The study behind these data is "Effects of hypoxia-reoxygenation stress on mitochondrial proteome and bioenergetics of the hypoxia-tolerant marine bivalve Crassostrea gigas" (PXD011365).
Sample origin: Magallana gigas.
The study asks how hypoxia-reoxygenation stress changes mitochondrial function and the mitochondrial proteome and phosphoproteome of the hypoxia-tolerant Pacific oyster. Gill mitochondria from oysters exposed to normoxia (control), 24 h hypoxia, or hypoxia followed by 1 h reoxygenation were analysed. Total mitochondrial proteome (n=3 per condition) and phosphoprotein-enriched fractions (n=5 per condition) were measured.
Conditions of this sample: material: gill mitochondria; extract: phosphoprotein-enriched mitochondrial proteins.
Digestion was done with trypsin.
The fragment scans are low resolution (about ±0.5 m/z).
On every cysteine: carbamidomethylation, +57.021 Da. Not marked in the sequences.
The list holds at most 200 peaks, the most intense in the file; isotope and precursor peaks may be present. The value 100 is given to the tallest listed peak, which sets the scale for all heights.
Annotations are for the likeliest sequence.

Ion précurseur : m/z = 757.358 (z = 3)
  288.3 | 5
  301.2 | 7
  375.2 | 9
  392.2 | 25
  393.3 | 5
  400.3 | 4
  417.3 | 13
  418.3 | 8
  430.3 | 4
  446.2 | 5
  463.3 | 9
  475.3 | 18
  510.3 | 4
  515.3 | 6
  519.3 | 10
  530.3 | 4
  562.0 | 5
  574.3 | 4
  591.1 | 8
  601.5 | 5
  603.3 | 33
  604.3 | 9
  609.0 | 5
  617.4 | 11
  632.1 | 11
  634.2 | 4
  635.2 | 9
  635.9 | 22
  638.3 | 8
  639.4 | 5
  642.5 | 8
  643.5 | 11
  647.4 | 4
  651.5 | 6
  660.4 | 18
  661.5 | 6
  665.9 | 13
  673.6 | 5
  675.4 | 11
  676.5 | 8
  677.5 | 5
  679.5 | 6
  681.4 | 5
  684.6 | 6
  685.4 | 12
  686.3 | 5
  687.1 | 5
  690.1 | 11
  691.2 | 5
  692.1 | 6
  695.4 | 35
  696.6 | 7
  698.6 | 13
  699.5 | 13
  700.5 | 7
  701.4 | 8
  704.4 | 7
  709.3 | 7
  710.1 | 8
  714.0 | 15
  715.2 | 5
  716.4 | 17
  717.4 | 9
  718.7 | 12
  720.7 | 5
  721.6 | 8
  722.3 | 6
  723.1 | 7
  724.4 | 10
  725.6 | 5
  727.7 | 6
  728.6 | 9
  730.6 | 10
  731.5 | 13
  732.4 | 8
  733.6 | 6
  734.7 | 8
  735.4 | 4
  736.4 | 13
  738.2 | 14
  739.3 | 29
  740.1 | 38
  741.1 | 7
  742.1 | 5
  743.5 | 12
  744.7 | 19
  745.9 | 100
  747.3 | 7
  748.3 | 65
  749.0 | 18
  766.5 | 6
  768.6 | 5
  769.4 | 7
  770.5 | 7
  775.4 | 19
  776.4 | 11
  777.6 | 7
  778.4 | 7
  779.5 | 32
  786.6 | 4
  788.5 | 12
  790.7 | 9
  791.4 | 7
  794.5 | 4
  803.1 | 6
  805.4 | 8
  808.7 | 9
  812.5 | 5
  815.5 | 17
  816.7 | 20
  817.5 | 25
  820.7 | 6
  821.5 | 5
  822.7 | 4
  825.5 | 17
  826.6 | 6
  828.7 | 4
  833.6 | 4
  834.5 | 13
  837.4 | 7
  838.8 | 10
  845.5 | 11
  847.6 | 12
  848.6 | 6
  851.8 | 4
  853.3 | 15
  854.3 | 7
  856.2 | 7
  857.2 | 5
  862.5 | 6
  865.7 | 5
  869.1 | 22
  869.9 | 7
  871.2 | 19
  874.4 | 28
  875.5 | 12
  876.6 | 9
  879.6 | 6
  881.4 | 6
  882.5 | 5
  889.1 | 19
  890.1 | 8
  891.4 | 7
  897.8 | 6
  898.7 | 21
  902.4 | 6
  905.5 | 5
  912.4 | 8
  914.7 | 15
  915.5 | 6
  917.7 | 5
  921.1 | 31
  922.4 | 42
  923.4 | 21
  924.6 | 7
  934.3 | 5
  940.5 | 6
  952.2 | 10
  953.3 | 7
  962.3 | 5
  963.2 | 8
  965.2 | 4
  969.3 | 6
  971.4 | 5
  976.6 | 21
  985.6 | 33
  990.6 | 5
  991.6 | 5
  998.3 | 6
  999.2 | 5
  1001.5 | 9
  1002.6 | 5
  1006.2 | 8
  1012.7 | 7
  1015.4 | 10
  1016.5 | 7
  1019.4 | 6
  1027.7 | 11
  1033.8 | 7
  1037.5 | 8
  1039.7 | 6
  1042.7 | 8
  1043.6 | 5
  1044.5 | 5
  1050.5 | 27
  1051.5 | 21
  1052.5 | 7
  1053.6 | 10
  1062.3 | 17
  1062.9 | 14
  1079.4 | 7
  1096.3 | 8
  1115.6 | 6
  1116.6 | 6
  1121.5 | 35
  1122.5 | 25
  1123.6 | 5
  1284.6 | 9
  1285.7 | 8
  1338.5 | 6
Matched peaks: 475.3 y4 | 603.3 y5 +Q | 716.4 y6 +I | 817.5 y7 +T | 874.4 y8 +G | 1037.5 y9 +Y | 519.3 y9^2+ | 847.6 y15^2+ | 921.1 y16^2+ +F | 985.6 y17^2+ +E | 695.4 y18^3+ +N | 301.2 b2 +WN | 430.3 b3 +E | 805.4 b6 +FLD | 990.6 b8 +KG | 617.4 b10^2+ +NE | 834.5 b14^2+ | 898.7 b15^2+ +Q | 604.3 y5 M+1 | 717.4 y6 M+1 | 875.5 y8 M+1
Proposed peptide: WNEFLDKGNEYGTIQGGWR, 99%
Chemical formula: C103H144N28O31; Intensity explained: 16%; Residues the ladder does not order: L5-D6, K7-G8, N9-E10, G16-R19